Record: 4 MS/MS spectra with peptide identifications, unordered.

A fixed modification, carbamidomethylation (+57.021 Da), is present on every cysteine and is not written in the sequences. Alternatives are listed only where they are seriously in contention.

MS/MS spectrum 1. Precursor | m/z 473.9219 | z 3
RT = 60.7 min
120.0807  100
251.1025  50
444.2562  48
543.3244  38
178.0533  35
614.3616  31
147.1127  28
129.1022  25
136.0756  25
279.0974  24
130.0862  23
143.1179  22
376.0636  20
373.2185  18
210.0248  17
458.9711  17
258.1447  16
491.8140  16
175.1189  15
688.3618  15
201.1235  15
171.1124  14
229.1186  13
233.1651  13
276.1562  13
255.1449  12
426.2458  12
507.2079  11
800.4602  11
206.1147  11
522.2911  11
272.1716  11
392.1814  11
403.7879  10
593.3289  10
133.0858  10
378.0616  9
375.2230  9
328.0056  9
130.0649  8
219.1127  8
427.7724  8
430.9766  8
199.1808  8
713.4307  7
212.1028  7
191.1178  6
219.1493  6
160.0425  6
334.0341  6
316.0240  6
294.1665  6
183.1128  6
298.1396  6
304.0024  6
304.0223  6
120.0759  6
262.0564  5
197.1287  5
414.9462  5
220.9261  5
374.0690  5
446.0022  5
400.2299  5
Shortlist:
#1 DYIDISVAVATPR, 99%
Fragment ions:
175.1189	y1
272.1716	y2
373.2185	y3
444.2562	y4
543.3244	y5
614.3616	y6
713.4307	y7
800.4602	y8
279.0974	b2
392.1814	b3
507.2079	b4
255.1449	y2-NH3
426.2458	y4-H2O
251.1025	a2
258.1447	internal-SVA
136.0756	imm. Y

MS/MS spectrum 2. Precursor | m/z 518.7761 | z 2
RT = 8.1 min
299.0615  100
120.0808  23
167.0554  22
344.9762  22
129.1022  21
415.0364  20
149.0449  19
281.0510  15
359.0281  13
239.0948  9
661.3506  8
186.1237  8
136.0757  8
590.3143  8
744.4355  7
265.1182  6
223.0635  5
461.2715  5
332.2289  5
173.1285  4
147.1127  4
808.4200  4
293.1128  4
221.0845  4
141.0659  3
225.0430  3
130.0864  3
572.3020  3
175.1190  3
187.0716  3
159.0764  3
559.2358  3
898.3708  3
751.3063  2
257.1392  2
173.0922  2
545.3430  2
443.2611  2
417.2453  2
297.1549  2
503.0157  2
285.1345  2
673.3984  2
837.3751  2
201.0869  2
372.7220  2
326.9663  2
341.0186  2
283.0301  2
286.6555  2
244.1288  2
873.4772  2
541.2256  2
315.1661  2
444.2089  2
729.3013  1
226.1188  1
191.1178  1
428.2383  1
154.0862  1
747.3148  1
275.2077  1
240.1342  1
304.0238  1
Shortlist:
#1 YEAQKLER, 90%
Fragment ions:
175.1190	y1
417.2453	y3
545.3430	y4
673.3984	y5
744.4355	y6
372.7220	y6²⁺
873.4772	y7
293.1128	b2
428.2383	y7-H2O²⁺
265.1182	a2
136.0757	imm. Y

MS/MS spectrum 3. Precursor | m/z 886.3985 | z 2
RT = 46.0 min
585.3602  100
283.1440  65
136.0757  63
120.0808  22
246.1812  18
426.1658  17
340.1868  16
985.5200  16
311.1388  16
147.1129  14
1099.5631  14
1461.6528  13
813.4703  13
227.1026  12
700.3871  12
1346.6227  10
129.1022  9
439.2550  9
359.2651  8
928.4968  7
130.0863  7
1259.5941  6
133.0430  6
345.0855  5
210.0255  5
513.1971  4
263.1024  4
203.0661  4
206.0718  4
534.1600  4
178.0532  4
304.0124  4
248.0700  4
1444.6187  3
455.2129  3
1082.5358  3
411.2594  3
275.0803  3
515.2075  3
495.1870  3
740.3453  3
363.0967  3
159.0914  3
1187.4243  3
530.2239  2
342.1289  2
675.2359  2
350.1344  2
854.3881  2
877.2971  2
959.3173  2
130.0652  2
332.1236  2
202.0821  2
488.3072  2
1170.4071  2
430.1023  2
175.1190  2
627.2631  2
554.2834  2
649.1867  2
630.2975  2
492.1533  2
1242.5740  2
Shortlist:
#1 YFDSCNGDLDPEIVK, 99%
Fragment ions:
147.1129	y1
246.1812	y2
359.2651	y3
488.3072	y4
585.3602	y5
700.3871	y6
813.4703	y7
928.4968	y8
985.5200	y9
1099.5631	y10
1259.5941	y11
630.2975	y11²⁺
1346.6227	y12
1461.6528	y13
311.1388	b2
426.1658	b3
513.1971	b4
959.3173	b8
1187.4243	b10
129.1022	y1-H2O
130.0863	y1-NH3
1082.5358	y10-NH3
1242.5740	y11-NH3
1444.6187	y13-NH3
495.1870	b4-H2O
1170.4071	b10-NH3
283.1440	a2
203.0661	internal-DS
227.1026	internal-PE
248.0700	internal-SC
263.1024	internal-FD
275.0803	internal-CN
332.1236	internal-FDS-H2O
340.1868	internal-PEI
342.1289	internal-DPE
345.0855	internal-DSC-H2O
350.1344	internal-FDS
363.0967	internal-DSC
439.2550	internal-PEIV
455.2129	internal-LDPE
120.0808	imm. F
133.0430	imm. C(cam)
136.0757	imm. Y

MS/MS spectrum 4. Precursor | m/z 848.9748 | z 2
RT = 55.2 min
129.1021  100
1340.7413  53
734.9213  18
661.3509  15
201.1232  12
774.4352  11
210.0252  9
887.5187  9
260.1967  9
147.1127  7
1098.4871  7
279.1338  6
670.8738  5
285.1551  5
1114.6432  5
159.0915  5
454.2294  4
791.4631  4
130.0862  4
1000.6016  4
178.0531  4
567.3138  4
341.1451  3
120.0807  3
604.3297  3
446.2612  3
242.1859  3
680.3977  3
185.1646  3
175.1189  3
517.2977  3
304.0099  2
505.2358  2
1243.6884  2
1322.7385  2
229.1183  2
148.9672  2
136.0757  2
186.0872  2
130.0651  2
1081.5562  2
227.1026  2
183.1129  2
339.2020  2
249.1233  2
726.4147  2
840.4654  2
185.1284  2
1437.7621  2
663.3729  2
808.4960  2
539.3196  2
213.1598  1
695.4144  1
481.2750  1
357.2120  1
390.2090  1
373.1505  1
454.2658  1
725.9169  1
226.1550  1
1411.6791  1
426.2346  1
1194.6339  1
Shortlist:
#1 DIKPENLLLGSAGELK, 99%
Fragment ions:
147.1127	y1
260.1967	y2
446.2612	y4
517.2977	y5
604.3297	y6
661.3509	y7
774.4352	y8
887.5187	y9
1000.6016	y10
1114.6432	y11
1243.6884	y12
1340.7413	y13
670.8738	y13²⁺
734.9213	y14²⁺
791.4631	y15²⁺
229.1183	b2
357.2120	b3
454.2658	b4
1437.7621	b14
129.1021	y1-H2O
130.0862	y1-NH3
242.1859	y2-H2O
1322.7385	y13-H2O
725.9169	y14-H2O²⁺
726.4147	y14-NH3²⁺
339.2020	b3-H2O
201.1232	a2
840.4654	precursor-NH3²⁺
226.1550	internal-KP
227.1026	internal-PE
341.1451	internal-PEN
454.2294	internal-PENL
567.3138	internal-PENLL
680.3977	internal-PENLLL

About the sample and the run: The sample under study is from Homo sapiens. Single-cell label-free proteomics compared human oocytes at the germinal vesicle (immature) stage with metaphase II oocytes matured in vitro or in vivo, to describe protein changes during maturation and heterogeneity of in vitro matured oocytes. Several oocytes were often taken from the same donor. The protease used was trypsin. Measured on Q Exactive HF (HCD).